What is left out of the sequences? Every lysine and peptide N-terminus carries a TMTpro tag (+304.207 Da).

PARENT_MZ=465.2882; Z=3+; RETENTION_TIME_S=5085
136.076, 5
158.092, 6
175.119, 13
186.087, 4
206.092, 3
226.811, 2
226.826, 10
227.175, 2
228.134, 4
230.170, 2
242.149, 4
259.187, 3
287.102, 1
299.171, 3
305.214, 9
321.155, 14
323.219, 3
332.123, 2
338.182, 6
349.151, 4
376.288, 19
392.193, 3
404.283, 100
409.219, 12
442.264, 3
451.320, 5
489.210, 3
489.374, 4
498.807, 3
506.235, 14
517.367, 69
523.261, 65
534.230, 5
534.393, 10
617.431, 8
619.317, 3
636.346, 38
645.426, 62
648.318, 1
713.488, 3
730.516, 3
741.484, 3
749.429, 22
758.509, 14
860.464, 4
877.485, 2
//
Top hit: VLQLINAYR
Probability: 0.99
Modified residues: only the fixed ones; Precursor mass error: +1.0 ppm; Share of listed intensity explained: 90%; Order not fixed by the main ion series: none
Labelled peaks:
175.12: y1
338.18: y2
409.22: y3
523.26: y4
636.35: y5
749.43: y6
877.49: y7
404.28: b1
517.37: b2
645.43: b3
758.51: b4
158.09: y1-NH3
321.16: y2-NH3
392.19: y3-NH3
506.24: y4-NH3
619.32: y5-NH3
860.46: y7-NH3
741.48: b4-NH3
376.29: a1
489.37: a2
617.43: a3
730.52: a4
186.09: int(NA)
227.18: int(LI)
228.13: int(IN)
242.15: int(LQ)
299.17: int(INA)
349.15: int(NAY)
136.08: Imm-Y
305.21: tag ion

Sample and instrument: The sample was digested using trypsin. Instrument used: Orbitrap Fusion Lumos.